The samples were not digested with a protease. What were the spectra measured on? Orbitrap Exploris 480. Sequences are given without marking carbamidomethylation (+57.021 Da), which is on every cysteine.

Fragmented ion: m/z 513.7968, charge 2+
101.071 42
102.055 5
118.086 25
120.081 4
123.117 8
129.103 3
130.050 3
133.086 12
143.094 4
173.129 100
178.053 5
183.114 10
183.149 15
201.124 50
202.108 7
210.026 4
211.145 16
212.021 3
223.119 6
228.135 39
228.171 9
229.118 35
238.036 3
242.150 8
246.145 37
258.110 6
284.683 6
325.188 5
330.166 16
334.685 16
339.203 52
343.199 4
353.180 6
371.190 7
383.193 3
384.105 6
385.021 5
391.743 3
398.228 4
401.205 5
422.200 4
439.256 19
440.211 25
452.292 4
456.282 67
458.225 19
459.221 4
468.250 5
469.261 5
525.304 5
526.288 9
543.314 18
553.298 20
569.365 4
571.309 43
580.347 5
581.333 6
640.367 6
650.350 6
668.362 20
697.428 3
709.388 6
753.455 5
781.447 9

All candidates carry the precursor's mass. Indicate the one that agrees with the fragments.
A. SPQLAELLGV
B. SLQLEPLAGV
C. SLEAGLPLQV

Candidate C. The number of matched b and y ions is 1 for A, 7 for B and 12 for C.

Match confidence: 99%
Matched peaks:
| m/z | ion |
|---|---|
| 118.086 | y1 |
| 246.145 | y2 |
| 456.282 | y4 |
| 569.365 | y5 |
| 697.428 | y7 |
| 201.124 | b2 |
| 330.166 | b3 |
| 401.205 | b4 |
| 458.225 | b5 |
| 571.309 | b6 |
| 668.362 | b7 |
| 781.447 | b8 |
| 228.135 | y2-H2O |
| 229.118 | y2-NH3 |
| 439.256 | y4-NH3 |
| 183.114 | b2-H2O |
| 383.193 | b4-H2O |
| 440.211 | b5-H2O |
| 553.298 | b6-H2O |
| 650.350 | b7-H2O |
| 173.129 | a2 |
| 543.314 | a6 |
| 640.367 | a7 |
| 753.455 | a8 |
| 183.149 | LP-CO internal |
| 211.145 | LP internal |
| 242.150 | LQ internal |
| 258.110 | EAG internal |
| 339.203 | PLQ internal |
| 371.190 | LEAG internal |
| 101.071 | Q immonium |
| 102.055 | E immonium |